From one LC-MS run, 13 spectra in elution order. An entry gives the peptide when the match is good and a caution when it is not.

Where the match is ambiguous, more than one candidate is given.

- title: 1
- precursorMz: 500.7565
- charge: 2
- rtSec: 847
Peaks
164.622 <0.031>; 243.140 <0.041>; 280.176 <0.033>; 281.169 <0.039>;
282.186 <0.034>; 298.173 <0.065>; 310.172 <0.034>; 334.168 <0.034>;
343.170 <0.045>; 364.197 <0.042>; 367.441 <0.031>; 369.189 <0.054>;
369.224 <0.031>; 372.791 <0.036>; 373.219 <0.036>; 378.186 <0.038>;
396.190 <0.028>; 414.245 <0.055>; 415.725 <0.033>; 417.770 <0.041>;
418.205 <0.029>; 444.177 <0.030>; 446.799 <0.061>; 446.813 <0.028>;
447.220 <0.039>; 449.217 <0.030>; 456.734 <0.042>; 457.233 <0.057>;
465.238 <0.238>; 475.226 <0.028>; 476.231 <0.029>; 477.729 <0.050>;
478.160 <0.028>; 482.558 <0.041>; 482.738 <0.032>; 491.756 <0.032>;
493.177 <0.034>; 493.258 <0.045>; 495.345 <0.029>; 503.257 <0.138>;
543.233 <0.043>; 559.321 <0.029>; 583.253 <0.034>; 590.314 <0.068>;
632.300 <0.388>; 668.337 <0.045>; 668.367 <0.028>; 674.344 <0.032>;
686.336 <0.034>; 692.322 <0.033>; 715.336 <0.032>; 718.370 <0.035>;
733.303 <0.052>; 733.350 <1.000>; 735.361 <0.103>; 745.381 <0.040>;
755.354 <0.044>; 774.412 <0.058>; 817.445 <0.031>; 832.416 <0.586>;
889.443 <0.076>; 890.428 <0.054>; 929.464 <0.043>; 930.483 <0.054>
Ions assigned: 503.257 = y4+, 632.300 = y5+ +E, 733.350 = y6+ +T, 832.416 = y7+ +V, 929.464 = y8+ +P, 465.238 = y8++, 755.354 = b7+, 715.336 = y6-H2O+, 491.756 = prec-H2O++
Best match: APVTEEQAR [99%]
Share of listed intensity explained: 53%; Backbone bonds with an ion: 6 of 8; Protein: Gastric inhibitory polypeptide receptor (GIPR, P48546); Position in protein: 358-366; Specificity: one end was not made by the enzyme

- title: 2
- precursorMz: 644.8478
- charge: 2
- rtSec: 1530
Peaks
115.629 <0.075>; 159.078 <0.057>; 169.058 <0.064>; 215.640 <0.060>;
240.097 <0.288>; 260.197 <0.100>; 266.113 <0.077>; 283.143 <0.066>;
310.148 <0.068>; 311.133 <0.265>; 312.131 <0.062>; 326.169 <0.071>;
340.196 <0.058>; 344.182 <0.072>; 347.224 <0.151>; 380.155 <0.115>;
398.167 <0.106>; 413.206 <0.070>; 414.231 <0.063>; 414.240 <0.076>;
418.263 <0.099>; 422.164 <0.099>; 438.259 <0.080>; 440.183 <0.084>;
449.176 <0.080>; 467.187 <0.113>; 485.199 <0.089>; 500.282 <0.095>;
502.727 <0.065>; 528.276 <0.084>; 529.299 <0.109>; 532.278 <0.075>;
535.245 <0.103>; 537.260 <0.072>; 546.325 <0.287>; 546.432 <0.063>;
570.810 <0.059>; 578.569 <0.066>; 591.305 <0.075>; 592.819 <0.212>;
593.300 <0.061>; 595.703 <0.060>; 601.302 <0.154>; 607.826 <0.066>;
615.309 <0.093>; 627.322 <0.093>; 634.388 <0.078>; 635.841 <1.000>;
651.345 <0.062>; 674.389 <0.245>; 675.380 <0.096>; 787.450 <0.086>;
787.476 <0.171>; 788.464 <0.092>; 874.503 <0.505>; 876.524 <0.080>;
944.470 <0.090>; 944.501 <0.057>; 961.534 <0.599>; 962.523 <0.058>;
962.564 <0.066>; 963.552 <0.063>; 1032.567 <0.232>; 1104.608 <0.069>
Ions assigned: 260.197 = y2+ +LK, 347.224 = y3+ +S, 418.263 = y4+ +A, 546.325 = y5+ +Q, 674.389 = y6+ +Q, 787.476 = y7+ +L, 874.503 = y8+ +S, 961.534 = y9+ +S, 1032.567 = y10+ +A, 615.309 = b6+, 529.299 = y5-NH3+, 944.501 = y9-NH3+, 240.097 = b2-NH3+, 310.148 = b3-H2O+, 311.133 = b3-NH3+, 398.167 = b4-NH3+, 485.199 = b5-NH3+, 635.841 = prec-H2O++, 159.078 = int AS
Best match: [Carbamidomethyl]-QAASSLQQASLK [45%]

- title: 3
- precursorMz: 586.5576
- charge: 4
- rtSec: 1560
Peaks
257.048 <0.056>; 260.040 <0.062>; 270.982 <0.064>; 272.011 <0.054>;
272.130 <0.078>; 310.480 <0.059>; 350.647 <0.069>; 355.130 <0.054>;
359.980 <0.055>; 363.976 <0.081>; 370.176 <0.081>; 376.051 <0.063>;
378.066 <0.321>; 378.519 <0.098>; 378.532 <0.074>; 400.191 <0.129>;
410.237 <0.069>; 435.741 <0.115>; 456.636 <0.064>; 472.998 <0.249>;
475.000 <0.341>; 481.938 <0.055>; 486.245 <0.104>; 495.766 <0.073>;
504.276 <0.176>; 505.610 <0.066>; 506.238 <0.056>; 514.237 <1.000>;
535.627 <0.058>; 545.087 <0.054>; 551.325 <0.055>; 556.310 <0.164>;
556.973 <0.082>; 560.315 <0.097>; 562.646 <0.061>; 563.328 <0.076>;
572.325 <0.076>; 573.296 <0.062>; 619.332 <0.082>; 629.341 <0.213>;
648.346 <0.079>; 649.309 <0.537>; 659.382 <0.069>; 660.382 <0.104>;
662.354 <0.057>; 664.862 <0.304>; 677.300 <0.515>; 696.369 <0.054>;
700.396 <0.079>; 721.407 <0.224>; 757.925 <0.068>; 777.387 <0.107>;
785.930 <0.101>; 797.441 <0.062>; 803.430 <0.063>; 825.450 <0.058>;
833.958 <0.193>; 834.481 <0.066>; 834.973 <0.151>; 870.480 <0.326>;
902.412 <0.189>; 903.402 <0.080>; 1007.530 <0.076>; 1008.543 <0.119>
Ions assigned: 560.315 = y4+, 659.382 = y5+ +V, 870.480 = y7+ +PN, 435.741 = y7++, 1007.530 = y8+ +H, 504.276 = y8++, 629.341 = y10++ +IH, 664.862 = y11++ +A, 721.407 = y12++ +I, 833.958 = y15++ +PGA, 556.310 = y15+++, 272.130 = b2+ +RD, 400.191 = b3+ +Q, 514.237 = b4+ +N, 677.300 = b5+ +Y, 902.412 = b8+ +PGA, 495.766 = y8-NH3++, 825.450 = y15-NH3++, 777.387 = b14-NH3++, 486.245 = a4+, 649.309 = a5+, 410.237 = int PGAIA, 696.369 = int PNVAE[Carbamidomethyl]K
Best match: RDQNYPGAIAIHHPNVAE[Carbamidomethyl]KR [50%]; or RDQNYPGAIAIHHPNVAEK[Carbamidomethyl]R [25%]
Too few site-determining ions to place the modification firmly.

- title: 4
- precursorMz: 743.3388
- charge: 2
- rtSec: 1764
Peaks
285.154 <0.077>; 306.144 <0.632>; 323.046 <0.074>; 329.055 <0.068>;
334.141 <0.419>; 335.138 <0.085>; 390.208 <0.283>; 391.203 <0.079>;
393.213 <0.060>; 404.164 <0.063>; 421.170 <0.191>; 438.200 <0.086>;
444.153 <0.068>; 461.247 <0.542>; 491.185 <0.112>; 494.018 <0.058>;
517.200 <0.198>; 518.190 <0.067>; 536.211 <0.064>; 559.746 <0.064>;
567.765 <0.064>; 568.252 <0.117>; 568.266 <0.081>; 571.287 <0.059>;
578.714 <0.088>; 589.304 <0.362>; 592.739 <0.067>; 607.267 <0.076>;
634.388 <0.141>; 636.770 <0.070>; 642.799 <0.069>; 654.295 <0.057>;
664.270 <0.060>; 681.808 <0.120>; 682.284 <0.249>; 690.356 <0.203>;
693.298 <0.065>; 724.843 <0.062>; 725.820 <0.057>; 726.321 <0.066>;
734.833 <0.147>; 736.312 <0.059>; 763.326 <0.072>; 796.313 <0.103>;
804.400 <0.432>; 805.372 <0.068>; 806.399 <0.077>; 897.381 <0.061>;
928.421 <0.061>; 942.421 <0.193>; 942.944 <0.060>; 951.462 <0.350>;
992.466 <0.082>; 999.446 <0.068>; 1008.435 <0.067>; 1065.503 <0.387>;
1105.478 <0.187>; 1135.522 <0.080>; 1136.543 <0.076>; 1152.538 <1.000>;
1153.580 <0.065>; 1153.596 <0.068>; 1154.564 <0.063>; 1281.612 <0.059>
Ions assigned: 390.208 = y3+ +TNR, 461.247 = y4+ +A, 589.304 = y5+ +Q, 690.356 = y6+ +T, 804.400 = y7+ +N, 951.462 = y8+ +F, 1065.503 = y9+ +N, 1152.538 = y10+ +S, 334.141 = b2+ +[Carbamidomethyl]-FE, 421.170 = b3+ +S, 682.284 = b5+ +NF, 796.313 = b6+ +N, 897.381 = b7+ +T, 571.287 = y5-H2O+, 1135.522 = y10-NH3+, 567.765 = y10-H2O++, 568.266 = y10-NH3++, 517.200 = b4-H2O+, 518.190 = b4-NH3+, 664.270 = b5-H2O+, 306.144 = a2+, 734.833 = prec-NH3++
Best match: [Carbamidomethyl]-FESNFNTQATNR [75%]

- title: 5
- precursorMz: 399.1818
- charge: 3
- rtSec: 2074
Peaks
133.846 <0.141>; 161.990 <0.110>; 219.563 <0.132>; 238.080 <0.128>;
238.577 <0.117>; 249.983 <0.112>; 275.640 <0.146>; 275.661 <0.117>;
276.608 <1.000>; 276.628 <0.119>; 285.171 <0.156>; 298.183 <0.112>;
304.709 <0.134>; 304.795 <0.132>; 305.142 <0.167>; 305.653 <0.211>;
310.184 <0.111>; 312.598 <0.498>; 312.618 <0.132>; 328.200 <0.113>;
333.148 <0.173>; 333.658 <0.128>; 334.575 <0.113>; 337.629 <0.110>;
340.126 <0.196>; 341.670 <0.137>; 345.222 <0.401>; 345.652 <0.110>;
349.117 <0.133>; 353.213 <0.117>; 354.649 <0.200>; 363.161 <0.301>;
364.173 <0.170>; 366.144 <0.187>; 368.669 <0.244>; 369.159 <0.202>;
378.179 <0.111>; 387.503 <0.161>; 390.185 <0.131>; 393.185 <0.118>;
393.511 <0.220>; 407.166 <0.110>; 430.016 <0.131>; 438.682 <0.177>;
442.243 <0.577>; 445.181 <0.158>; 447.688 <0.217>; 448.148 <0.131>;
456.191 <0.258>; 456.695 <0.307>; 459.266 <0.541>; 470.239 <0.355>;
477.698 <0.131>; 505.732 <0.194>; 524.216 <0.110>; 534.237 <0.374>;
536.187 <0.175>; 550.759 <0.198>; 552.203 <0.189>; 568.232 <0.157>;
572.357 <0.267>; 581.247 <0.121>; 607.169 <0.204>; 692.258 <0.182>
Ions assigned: 345.222 = y3+ +GLR, 459.266 = y4+ +N, 572.357 = y5+ +I, 363.161 = y6++ +D[Cation:Ca], 456.191 = y8++ +DA, 505.732 = y9++ +V, 534.237 = y10++ +G, 328.200 = y3-NH3+, 442.243 = y4-NH3+, 354.649 = y6-NH3++, 447.688 = y8-NH3++, 607.169 = b6-NH3+, 393.185 = prec-H2O+++, 393.511 = prec-NH3+++
Best match: QGVDADINGLR with a calcium ion in place of two protons (+37.947 Da) (unlocalised) [90%]
Protein: Keratin, type I cytoskeletal 9 (KRT9, P35527); Position in protein: 251-261

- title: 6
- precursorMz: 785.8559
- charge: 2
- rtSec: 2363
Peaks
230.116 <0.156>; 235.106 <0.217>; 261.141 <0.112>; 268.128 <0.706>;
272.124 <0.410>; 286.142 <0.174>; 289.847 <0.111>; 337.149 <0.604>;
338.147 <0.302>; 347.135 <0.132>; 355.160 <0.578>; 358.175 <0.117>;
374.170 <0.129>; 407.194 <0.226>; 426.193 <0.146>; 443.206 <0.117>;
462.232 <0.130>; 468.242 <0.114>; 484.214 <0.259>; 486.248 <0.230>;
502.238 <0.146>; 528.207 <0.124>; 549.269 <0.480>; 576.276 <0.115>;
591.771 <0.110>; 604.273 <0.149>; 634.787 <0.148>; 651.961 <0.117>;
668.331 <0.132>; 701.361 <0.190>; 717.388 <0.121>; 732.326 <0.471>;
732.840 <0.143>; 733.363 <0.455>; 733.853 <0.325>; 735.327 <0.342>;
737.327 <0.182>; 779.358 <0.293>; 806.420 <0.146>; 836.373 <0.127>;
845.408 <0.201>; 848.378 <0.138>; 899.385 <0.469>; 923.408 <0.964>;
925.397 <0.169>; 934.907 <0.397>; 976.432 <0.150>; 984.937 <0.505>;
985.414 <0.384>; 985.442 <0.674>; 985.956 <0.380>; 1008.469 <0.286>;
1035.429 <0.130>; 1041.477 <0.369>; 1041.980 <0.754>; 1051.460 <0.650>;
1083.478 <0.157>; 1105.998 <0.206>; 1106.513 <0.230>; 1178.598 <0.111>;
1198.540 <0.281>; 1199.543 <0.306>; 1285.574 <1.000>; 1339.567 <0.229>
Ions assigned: 462.232 = y3+ +EWK, 549.269 = y4+ +S, 923.408 = y8+, 1051.460 = y9+ +Q, 1198.540 = y10+ +F, 1285.574 = y11+ +S, 286.142 = b2+ +[Carbamidomethyl]-EV, 735.327 = b6+, 836.373 = b7+ +T, 634.787 = y11-NH3++, 268.128 = b2-H2O+, 355.160 = b3-H2O+, 502.238 = b4-H2O+, 1199.543 = y10+ 13C
Best match: [Carbamidomethyl]-EVSFQSTGESEWK [55%]; or E[Carbamidomethyl]VSFQSTGESEWK [15%]
Too few site-determining ions to place the modification firmly.

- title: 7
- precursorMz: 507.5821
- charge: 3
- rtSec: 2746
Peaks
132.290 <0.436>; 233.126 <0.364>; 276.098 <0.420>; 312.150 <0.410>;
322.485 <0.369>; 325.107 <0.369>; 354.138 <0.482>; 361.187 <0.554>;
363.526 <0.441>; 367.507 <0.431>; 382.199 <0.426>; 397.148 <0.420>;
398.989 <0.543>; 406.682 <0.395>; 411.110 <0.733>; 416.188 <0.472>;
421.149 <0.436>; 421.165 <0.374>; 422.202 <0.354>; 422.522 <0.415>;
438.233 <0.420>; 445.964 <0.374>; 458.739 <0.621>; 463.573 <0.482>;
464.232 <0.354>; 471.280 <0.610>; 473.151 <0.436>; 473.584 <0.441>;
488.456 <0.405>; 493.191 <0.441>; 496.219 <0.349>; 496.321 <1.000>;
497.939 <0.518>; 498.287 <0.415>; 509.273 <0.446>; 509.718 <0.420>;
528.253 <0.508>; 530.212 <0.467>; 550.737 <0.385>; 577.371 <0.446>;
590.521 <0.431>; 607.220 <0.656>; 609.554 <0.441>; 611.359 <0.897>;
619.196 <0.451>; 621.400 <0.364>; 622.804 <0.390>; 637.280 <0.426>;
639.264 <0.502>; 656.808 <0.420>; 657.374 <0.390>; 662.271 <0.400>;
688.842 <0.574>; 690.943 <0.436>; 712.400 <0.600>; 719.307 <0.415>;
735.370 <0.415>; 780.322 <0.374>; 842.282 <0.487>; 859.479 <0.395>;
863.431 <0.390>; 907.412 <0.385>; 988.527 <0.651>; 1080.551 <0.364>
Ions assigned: 496.321 = y4+, 611.359 = y5+ +D, 712.400 = y6+ +T, 859.479 = y7+ +F, 988.527 = y8+ +E, 688.842 = y11++ +PYQ, 662.271 = b5+
Best match: [Carbamidomethyl]-SPYQEFTDHLVK [90%]
Share of listed intensity explained: 15%; Backbone bonds with an ion: 6 of 11; Protein: Small ribosomal subunit protein uS5 (RPS2, P15880); Position in protein: 264-275

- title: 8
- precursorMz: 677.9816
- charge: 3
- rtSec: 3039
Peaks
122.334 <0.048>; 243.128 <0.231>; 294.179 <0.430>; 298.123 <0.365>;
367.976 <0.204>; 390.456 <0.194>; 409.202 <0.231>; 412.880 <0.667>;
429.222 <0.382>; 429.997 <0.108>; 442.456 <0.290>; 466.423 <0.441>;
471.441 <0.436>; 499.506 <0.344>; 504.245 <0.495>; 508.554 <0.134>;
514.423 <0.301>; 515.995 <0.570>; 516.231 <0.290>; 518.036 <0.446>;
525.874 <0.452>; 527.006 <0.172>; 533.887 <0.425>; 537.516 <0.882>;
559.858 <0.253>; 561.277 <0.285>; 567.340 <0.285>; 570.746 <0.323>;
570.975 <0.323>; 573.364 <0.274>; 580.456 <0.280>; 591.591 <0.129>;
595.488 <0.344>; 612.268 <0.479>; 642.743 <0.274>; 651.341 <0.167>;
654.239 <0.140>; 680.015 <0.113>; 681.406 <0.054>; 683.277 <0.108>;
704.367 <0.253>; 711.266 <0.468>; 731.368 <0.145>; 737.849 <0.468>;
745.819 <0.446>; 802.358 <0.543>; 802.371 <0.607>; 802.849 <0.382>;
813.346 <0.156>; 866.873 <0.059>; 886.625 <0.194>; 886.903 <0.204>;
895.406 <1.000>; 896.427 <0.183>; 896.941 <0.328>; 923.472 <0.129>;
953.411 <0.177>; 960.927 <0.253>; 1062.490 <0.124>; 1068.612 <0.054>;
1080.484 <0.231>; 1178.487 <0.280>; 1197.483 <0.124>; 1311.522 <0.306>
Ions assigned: 294.179 = y2+ +FK, 409.202 = y3+ +D, 651.341 = y5+ +IE, 1080.484 = y9+, 745.819 = y12++ +ESH[Carbamidomethyl], 802.371 = y13++ +L, 895.406 = y14++ +W, 429.222 = b3+ +IEW, 886.903 = y14-NH3++, 1062.490 = b8-H2O+
Best match: IEWLESH[Carbamidomethyl]QDADIEDFK [30%]; or IEWLE[Carbamidomethyl]SHQDADIEDFK [5%]
Too few site-determining ions to place the modification firmly.

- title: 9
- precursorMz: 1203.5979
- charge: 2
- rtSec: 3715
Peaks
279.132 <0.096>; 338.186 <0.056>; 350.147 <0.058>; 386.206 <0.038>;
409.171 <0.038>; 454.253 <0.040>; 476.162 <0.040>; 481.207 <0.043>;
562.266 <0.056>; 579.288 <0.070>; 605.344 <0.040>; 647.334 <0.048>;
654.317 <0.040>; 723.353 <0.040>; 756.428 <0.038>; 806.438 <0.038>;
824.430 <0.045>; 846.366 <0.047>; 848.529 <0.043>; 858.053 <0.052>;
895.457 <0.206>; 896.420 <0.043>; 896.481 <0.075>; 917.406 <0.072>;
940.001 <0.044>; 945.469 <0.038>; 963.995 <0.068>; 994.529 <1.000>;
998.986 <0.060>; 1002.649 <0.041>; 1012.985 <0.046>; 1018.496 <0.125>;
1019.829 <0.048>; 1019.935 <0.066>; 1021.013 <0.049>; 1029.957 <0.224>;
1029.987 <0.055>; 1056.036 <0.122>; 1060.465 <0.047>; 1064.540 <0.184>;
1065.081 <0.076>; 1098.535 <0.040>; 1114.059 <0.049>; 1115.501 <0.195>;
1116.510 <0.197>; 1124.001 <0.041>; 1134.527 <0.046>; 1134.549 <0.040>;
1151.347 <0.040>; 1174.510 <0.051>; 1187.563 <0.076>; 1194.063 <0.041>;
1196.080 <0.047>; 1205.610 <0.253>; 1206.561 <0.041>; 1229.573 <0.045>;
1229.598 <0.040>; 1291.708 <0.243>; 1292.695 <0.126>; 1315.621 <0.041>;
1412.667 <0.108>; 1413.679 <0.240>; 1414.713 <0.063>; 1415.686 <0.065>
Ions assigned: 279.132 = y2+ +PY, 846.366 = y7+, 917.406 = y8+ +A, 1115.501 = y10+ +PT, 1315.621 = y12+ +SL, 1412.667 = y13+ +P, 338.186 = b3+ +SHL, 654.317 = b7+, 824.430 = b9+ +GL, 895.457 = b10+ +A, 994.529 = b11+ +V, 1291.708 = b14+ +PSL, 1021.013 = b21++, 1064.540 = b22++ +S, 579.288 = b6-H2O+, 481.207 = int GPYY, 1116.510 = y10+ 13C
Best match: SHLSTAGGLAVPSLPTAGPYYSPY [90%]
Share of listed intensity explained: 47%; Backbone bonds with an ion: 11 of 23; Protein: Zinc finger protein 703 (ZNF703, Q9H7S9); Position in protein: 551-574; Specificity: one end was not made by the enzyme

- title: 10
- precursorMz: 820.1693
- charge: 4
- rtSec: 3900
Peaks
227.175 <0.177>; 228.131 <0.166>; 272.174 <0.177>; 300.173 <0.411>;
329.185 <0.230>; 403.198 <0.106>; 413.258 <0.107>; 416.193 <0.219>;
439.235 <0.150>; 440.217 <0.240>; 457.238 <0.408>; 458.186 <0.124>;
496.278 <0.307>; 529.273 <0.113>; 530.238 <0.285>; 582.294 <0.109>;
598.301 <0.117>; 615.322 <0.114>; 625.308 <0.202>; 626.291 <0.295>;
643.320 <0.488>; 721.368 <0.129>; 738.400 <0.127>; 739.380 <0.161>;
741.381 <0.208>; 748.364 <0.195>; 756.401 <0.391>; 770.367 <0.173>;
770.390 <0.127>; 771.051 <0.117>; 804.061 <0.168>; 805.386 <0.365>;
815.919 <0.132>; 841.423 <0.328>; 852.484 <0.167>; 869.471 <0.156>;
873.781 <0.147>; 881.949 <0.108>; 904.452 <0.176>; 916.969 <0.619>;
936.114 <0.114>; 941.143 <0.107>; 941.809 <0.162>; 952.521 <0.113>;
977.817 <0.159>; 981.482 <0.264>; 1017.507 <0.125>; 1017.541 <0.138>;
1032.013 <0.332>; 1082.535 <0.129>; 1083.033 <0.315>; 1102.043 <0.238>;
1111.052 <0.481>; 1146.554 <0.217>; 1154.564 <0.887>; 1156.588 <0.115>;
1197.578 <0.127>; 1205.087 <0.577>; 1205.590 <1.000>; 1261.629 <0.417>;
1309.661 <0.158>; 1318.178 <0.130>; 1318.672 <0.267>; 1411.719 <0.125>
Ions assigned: 496.278 = y4+, 748.364 = y6+ +HD, 805.386 = y7+ +G, 403.198 = y7++, 904.452 = y8+ +V, 1017.541 = y9+ +L, 916.969 = y16++, 981.482 = y17++ +E, 1032.013 = y18++ +T, 1082.535 = y19++ +T, 1111.052 = y20++ +G, 1154.564 = y21++ +S, 1205.087 = y22++ +T, 1261.629 = y23++ +L, 841.423 = y23+++, 1318.178 = y24++ +L, 941.143 = y25+++ +W, 1017.507 = y27+++ +TQ, 228.131 = b2+ +IN, 329.185 = b3+ +T, 457.238 = b4+ +Q, 643.320 = b5+ +W, 756.401 = b6+ +L, 869.471 = b7+ +L, 1102.043 = y20-H2O++, 1309.661 = y24-NH3++, 439.235 = b4-H2O+, 440.217 = b4-NH3+, 625.308 = b5-H2O+, 626.291 = b5-NH3+, 738.400 = b6-H2O+, 739.380 = b6-NH3+, 952.521 = b8-H2O+, 615.322 = a5+, 815.919 = prec-NH3++++, 227.175 = int LL, 272.174 = int WL-CO, 300.173 = int WL, 413.258 = int WLL, 416.193 = int TQW, 529.273 = int TQWL, 530.238 = int NTQW, 1083.033 = y19++ 13C, 1205.590 = y22++ 13C, 1318.672 = y24++ 13C
Best match: INTQWLLTSGTTEANAWK[Carbamidomethyl]STLVGHDTFTK [65%]

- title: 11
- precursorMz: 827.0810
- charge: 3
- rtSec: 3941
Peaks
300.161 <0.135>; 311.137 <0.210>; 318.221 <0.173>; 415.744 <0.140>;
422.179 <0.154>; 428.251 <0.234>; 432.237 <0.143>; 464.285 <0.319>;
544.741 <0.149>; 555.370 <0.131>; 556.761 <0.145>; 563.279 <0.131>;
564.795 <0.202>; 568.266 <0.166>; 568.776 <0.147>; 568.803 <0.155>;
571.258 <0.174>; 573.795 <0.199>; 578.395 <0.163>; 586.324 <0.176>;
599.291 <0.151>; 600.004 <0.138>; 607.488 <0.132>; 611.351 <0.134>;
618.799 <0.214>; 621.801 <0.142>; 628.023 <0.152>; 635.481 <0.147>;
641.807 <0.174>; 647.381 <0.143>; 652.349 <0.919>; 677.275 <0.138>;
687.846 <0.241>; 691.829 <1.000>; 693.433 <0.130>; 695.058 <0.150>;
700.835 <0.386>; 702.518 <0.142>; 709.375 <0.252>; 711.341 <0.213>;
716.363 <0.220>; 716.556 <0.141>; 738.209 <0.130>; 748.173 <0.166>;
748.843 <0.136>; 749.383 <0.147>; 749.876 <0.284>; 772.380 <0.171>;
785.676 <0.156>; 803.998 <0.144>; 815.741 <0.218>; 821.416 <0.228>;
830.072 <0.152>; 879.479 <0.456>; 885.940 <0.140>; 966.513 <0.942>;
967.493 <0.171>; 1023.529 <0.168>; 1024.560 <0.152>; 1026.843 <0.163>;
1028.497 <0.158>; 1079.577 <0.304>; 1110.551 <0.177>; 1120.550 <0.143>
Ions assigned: 464.285 = y4+, 652.349 = y6+ +GM, 879.479 = y8+ +NL, 966.513 = y9+ +S, 1079.577 = y10+ +I, 700.835 = b12++, 1110.551 = b20++, 568.266 = b10-NH3++, 641.807 = b11-NH3++, 691.829 = b12-H2O++, 821.416 = prec-NH3+++, 428.251 = int ISNL
Best match: [Carbamidomethyl]-LQPHEFQGGTFTISNLGMFGIK [20%]; or LQPH[Carbamidomethyl]EFQGGTFTISNLGMFGIK [15%]
Too few site-determining ions to place the modification firmly.

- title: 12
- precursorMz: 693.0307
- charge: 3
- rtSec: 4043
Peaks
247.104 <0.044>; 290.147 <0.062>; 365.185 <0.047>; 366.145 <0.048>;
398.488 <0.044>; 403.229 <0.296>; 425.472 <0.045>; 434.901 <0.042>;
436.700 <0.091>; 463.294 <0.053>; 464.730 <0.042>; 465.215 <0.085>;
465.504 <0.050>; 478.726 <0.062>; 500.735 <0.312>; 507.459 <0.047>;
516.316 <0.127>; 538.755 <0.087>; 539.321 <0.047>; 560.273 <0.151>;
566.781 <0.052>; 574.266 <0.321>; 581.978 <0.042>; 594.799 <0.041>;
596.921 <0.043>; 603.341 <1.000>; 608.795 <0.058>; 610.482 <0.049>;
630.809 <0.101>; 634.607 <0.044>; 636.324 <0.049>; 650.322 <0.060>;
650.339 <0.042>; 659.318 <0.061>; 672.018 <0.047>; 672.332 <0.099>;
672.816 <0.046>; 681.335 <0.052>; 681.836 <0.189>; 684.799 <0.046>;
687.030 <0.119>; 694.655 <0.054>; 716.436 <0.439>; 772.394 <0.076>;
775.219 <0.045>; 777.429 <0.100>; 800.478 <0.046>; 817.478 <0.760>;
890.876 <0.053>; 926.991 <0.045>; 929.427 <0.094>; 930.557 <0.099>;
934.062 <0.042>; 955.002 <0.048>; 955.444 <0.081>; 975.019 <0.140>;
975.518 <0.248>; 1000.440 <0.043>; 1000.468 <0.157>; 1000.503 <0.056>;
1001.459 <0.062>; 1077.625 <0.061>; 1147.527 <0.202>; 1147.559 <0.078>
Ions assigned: 290.147 = y2+ +DR, 403.229 = y3+ +L, 516.316 = y4+ +I, 603.341 = y5+ +S, 716.436 = y6+ +L, 817.478 = y7+ +T, 930.557 = y8+ +L, 1077.625 = y9+ +F, 539.321 = y9++, 975.019 = y18++, 436.700 = b8++, 929.427 = b9+ +G, 465.215 = b9++, 1000.468 = b10+ +A, 500.735 = b10++, 1147.527 = b11+ +F, 574.266 = b11++, 630.809 = b12++ +L, 681.335 = b13++ +T, 672.332 = b13-H2O++, 772.394 = b15-H2O++, 687.030 = prec-H2O+++, 975.518 = y18++ 13C
Best match: [Carbamidomethyl]-APFAAHGYGAFLTLSILDR [45%]; or APFAAH[Carbamidomethyl]GYGAFLTLSILDR [25%]
Too few site-determining ions to place the modification firmly.

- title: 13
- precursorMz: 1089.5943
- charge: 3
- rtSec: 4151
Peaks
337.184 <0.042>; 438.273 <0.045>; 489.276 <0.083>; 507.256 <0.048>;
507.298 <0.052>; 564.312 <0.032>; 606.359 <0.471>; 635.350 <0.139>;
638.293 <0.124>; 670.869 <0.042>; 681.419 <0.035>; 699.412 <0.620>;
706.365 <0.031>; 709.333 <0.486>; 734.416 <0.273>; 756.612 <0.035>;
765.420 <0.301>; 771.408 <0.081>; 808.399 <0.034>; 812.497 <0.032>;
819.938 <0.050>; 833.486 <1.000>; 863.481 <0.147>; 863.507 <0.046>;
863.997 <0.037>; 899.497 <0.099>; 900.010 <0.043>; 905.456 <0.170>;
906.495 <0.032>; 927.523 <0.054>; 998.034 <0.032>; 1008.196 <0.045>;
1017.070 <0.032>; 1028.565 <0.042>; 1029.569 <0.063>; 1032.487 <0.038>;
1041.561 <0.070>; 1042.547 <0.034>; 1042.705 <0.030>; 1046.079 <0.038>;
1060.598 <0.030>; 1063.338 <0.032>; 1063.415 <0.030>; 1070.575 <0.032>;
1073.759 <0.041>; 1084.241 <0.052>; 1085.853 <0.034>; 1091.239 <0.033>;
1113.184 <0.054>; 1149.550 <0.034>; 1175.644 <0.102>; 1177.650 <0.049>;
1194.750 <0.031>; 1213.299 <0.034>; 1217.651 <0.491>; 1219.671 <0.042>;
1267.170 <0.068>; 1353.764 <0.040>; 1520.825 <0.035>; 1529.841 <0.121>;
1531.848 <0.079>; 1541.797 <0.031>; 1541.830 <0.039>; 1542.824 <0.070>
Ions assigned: 489.276 = y4+, 699.412 = y6+ +PI, 812.497 = y7+ +I, 927.523 = y8+ +D, 1028.565 = y9+ +T, 1175.644 = y10+ +F, 1529.841 = y14+, 765.420 = y14++, 863.481 = y16++ +PV, 1041.561 = y20++, 1217.651 = y24++, 1267.170 = y25++ +V, 564.312 = b6+, 635.350 = b7+ +A, 734.416 = b8+ +V, 833.486 = b9+ +V, 1541.830 = b17+, 337.184 = int APAP, 438.273 = int PAAVV, 507.256 = int PPTGPG, 1542.824 = b17+ 13C
Best match: [Carbamidomethyl]-VAPAPAAVVPPTGPGMAPVPTGVFTDIPISNIR [35%]

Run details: Sample organism: Homo sapiens. Sample details: strain: FreeStyle 293-F; material: cells; treatment: GIP (1-42); dose: 1 µM; time: 10 min. The protease here was trypsin.